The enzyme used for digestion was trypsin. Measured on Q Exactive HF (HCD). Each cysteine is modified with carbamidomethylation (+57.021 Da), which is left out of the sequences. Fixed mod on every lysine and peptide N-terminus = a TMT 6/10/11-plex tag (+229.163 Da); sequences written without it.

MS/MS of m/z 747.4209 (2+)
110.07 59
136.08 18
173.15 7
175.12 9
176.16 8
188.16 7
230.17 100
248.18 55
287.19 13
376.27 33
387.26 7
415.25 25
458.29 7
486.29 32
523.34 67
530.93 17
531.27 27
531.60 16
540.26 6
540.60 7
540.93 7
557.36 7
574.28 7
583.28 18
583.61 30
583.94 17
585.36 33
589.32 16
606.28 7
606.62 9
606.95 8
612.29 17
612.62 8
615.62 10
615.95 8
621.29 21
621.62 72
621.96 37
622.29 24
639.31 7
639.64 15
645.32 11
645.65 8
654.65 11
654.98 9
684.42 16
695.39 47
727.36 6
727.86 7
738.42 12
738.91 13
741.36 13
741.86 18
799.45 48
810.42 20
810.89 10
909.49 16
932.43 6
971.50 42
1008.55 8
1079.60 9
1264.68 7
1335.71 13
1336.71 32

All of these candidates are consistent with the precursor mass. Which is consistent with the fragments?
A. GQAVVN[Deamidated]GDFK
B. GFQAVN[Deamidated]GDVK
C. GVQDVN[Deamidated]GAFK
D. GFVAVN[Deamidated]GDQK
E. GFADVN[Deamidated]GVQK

GQAVVN[Deamidated]GDFK, labeled A.

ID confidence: 99%
Explained peaks:
y1+ 376.27
y2+ 523.34
y4+ 695.39
y5+ 810.42
y6+ 909.49
y7+ 1008.55
y8+ 1079.60
b1+ 287.19
b2+ 415.25
b3+ 486.29
b4+ 585.36
b5+ 684.42
b6+ 799.45
b8+ 971.50
a2+ 387.26
a3+ 458.29
a4+ 557.36
p-H2O++ 738.42
p-NH3++ 738.91
tag ion 230.17